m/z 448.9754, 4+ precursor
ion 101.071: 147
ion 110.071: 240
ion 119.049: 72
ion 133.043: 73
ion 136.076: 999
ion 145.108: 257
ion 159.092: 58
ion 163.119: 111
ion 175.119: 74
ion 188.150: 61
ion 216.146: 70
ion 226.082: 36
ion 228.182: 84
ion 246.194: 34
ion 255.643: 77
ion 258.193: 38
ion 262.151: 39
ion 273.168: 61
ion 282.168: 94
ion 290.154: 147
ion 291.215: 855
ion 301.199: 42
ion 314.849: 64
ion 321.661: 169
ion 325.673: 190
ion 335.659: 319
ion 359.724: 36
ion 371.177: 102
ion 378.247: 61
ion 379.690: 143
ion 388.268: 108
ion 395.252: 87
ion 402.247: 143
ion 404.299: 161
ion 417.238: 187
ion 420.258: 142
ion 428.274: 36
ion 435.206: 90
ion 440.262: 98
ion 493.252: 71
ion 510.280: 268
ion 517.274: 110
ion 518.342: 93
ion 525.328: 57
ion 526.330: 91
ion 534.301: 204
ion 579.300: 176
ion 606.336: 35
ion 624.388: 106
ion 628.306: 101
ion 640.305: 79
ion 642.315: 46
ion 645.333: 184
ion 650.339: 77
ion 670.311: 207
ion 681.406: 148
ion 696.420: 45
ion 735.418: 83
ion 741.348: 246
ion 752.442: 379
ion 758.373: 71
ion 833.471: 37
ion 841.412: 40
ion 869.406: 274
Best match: (+144.10)-HIDC(+57.02)AQVYQNEK(+144.10) - 0.99
PTMs: an iTRAQ 4-plex tag on the N-terminus, carbamidomethylation on C4 and an iTRAQ 4-plex tag on K12 | Elemental formula: C71[13C]6H121N21[15N]2O24S | Mass error: -5.2 ppm | Matched intensity: 59% | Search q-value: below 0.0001 | Protein: Aldo-keto reductase family 1 member B1 (Akr1b1, P45376) | Residues: 42-53 | Taxon: Mus musculus | Measured neutral mass: 1791.872 Da
Fragment matches: 291.215 y1, 420.258 y2, 534.301 y3, 642.315 y9^2+, 321.661 y9^4+, 282.168 b1, 395.252 b2, 510.280 b3, 255.643 b3^2+, 670.311 b4, 335.659 b4^2+, 741.348 b5, 371.177 b5^2+, 869.406 b6, 435.206 b6^2+, 402.247 y2-H2O, 517.274 y3-NH3, 645.333 y4-NH3, 841.412 a6, 101.071 Q immonium, 110.071 H immonium, 133.043 C(cam) immonium, 136.076 Y immonium, 145.108 tag ion

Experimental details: Sampled organism(s): Mus musculus. Sample details: material: sperm; itraq mix: Cmtm4 knockout and wild type. The digestion used trypsin. Run on Q Exactive.